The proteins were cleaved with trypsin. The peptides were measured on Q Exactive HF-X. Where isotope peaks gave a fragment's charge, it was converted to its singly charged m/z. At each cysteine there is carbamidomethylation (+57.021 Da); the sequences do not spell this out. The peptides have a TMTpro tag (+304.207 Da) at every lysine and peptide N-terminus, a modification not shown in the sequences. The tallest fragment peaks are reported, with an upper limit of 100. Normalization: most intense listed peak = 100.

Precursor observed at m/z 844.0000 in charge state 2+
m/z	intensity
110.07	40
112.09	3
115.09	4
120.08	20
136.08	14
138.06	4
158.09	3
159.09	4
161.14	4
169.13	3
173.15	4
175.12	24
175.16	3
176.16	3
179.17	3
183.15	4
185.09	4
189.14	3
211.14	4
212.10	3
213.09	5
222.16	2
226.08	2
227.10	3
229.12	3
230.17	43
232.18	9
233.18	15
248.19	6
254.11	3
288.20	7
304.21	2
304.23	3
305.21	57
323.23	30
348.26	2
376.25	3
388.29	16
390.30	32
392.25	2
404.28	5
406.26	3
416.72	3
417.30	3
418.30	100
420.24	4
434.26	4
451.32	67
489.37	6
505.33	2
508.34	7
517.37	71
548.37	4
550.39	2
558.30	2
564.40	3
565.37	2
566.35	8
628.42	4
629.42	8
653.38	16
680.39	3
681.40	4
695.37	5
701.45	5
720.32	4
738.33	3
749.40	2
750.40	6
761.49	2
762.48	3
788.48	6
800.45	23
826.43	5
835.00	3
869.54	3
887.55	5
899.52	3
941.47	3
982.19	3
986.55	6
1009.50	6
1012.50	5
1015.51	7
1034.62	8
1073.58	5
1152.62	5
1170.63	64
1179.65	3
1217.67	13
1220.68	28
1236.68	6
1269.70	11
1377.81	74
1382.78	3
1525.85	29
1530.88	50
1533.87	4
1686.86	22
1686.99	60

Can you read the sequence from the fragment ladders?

The precursor's neutral mass is 1685.985 Da, given m/z 844.0000 and charge 2+.

y ions, from the C-terminus, starting at water plus a proton (19.018):
y1 451.32: +432.30 = K(+304.21)
y2 566.35: +115.03 = a gap consistent with D
y3 653.38: +87.03 = S
y4 800.45: +147.07 = F
y5 899.52: +99.07 = V
y6 986.55: +87.03 = S
y7 1073.58: +87.03 = S
y8 1170.63: +97.05 = P
y9 1269.70: +99.07 = V
From the final y ion to the full peptide (MH+): 417.29 = L/I with the terminal +304.21

For the b series, read from the N-terminus and start from a proton (1.007):
b1 418.30: +417.29 = L/I with the terminal +304.21
b2 517.37: +99.07 = V
b4 701.45: +184.08 = tentatively P + S, order unknown
b5 788.48: +87.03 = S
b6 887.55: +99.07 = V
b7 1034.62: +147.07 = F
b9 1236.68: +202.06 = tentatively A + M, or D + S, order unknown
From the final b ion to the whole peptide (MH+ minus water): 432.30 = K(+304.21)

Combined: LVPSSVFS<gap 115.03>K. These steps give only the mass of each gap. Leu and Ile weigh the same, so both are written L.

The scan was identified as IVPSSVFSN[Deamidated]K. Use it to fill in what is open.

N[Deamidated] weighs 115.027, for the gap of 115.03.
The peptide's calculated mass is 1685.985 Da.

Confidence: 0.99
Peaks accounted for:
  451.32 y1
  566.35 y2
  653.38 y3
  800.45 y4
  899.52 y5
  986.55 y6
  1073.58 y7
  1170.63 y8
  1269.70 y9
  418.30 b1
  517.37 b2
  701.45 b4
  788.48 b5
  887.55 b6
  1034.62 b7
  1236.68 b9
  1152.62 y8-18
  869.54 b6-18
  390.30 a1
  489.37 a2
  835.00 precursor-18(2+)
  1686.99 precursor
  120.08 immonium F
  305.21 tag ion